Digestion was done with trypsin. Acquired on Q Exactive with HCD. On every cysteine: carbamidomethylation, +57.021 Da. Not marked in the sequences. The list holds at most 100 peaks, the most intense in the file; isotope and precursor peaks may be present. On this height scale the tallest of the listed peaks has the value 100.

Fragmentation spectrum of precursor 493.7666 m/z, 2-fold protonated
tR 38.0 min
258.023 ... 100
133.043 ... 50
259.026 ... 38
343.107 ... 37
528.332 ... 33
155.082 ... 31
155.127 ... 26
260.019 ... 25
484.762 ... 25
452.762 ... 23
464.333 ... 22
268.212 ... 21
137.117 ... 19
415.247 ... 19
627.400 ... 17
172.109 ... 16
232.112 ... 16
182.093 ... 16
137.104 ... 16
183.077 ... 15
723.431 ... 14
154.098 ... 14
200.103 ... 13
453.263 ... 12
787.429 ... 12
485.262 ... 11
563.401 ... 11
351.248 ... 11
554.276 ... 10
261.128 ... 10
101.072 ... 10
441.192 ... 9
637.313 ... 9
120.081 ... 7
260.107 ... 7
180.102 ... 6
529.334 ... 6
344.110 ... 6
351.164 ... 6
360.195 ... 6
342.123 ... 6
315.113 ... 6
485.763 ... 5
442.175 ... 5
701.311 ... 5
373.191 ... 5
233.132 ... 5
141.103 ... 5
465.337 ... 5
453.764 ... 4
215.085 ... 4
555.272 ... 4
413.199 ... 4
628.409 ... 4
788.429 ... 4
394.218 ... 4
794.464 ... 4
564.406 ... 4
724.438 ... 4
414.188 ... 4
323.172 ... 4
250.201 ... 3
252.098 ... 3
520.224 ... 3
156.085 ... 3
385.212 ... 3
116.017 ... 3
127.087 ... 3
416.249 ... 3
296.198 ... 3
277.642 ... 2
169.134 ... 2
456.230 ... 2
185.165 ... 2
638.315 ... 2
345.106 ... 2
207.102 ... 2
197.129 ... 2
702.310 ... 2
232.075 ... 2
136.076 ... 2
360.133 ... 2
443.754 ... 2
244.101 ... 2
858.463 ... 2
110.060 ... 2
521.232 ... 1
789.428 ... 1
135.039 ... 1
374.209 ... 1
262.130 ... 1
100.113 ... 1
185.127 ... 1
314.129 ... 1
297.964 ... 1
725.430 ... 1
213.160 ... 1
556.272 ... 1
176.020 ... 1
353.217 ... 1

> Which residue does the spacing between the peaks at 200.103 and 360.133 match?
The gap equals 160.030 and corresponds to cysteine (C) with carbamidomethylation, which has a residue mass of 160.031.

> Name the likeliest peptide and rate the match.
QACVLM(ox)IK(+8)
Estimated probability: 0.99

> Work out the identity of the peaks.
101.072  a1
133.043  imm. C(cam)
137.117  y1-H2O
155.127  y1
172.109  a2
182.093  b2-H2O
183.077  b2-NH3
200.103  b2
250.201  y2-H2O
268.212  y2
342.123  b3-H2O
343.107  b3-NH3
344.110  b3-NH3 isotope
351.248  y3-CH4SO
360.133  b3
360.195  internal VLM(ox)
373.191  internal CVL
374.209  internal LM(ox)I
394.218  y6++
415.247  y3
416.249  y3 isotope
441.192  b4-H2O
442.175  b4-NH3
464.333  y4-CH4SO
465.337  y4-CH4SO isotope
484.762  p-H2O++
485.262  p-H2O++ isotope
485.763  p-H2O++ 2nd isotope
520.224  internal CVLM(ox)
521.232  internal CVLM(ox) isotope
528.332  y4
529.334  y4 isotope
554.276  b5-H2O
563.401  y5-CH4SO
564.406  y5-CH4SO isotope
627.400  y5
628.409  y5 isotope
701.311  b6-H2O
702.310  b6-H2O isotope
723.431  y6-CH4SO
724.438  y6-CH4SO isotope
787.429  y6
788.429  y6 isotope
789.428  y6 2nd isotope
794.464  y7-CH4SO
858.463  y7

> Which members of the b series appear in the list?
b2 and b3.

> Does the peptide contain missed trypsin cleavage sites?
None were missed.

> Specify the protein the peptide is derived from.
Myosin-9 (MYH9, P35579, Homo sapiens), residues 738 to 745.